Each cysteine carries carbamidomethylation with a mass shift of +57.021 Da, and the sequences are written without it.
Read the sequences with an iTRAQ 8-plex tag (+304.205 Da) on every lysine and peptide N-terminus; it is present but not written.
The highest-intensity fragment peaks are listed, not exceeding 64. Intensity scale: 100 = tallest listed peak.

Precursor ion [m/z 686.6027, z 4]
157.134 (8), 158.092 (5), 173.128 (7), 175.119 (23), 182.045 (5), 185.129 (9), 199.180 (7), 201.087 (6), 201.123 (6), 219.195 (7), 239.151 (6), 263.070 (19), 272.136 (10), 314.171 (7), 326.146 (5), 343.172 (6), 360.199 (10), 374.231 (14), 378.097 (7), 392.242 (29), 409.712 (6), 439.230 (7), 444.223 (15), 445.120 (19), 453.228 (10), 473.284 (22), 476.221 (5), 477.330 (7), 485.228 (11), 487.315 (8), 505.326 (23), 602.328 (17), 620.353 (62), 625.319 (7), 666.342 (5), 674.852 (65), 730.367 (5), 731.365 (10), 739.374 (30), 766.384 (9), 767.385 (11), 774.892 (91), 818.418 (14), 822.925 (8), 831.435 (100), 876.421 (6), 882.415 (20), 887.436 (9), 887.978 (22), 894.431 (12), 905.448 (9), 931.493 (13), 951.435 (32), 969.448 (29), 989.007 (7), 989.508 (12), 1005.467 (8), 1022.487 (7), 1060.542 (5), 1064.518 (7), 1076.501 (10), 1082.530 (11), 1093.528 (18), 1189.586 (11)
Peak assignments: 157.134 [internal-IA-CO], 158.092 [y1-NH3], 173.128 [internal-SI-CO], 175.119 [y1], 185.129 [internal-IA], 201.087 [internal-AE], 201.123 [internal-SI], 263.070 [internal-DM(+15.99)], 272.136 [y2-NH3], 314.171 [internal-IAE], 343.172 [y3-NH3], 360.199 [y3], 378.097 [internal-DM(+15.99)D], 392.242 [b1], 473.284 [y4], 477.330 [a2], 487.315 [b2-H2O], 505.326 [b2], 602.328 [y5], 620.353 [b3], 625.319 [y10^2+], 666.342 [y11-NH3^2+], 674.852 [y11^2+], 730.367 [y12-H2O^2+], 731.365 [y6], 739.374 [y12^2+], 766.384 [y13-NH3^2+], 767.385 [b4], 774.892 [y13^2+], 818.418 [b5-CH4SO], 822.925 [y14-NH3^2+], 831.435 [y14^2+], 876.421 [y7-H2O], 882.415 [b5], 887.978 [y15^2+], 894.431 [y7], 905.448 [b6-CH4SO], 931.493 [y16^2+], 951.435 [b6-H2O], 969.448 [b6], 989.007 [y17^2+], 989.508 [y17^2+ 13C], 1005.467 [y8-NH3], 1022.487 [y8], 1064.518 [b7-H2O], 1076.501 [y9-NH3], 1082.530 [b7], 1093.528 [y9]
Best candidate: SLDM(+15.99)DSIIAEVRAQYEEIANR, 0.99
Molecular formula: C109[13C]7H191N32[15N]O41S
Mass error: +0.6 ppm
Intensity explained: 86%
Cleavages seen: 19 of 20
Order not shown by the fragments: A19-N20

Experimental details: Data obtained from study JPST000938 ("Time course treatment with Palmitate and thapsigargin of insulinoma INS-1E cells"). This sample is of Rattus rattus origin. Sample details: material: INS-1E insulinoma cells; strain: INS-1E. The proteins were cleaved with trypsin. The measurements used LTQ Orbitrap Velos as the mass spectrometer and HCD for fragmentation.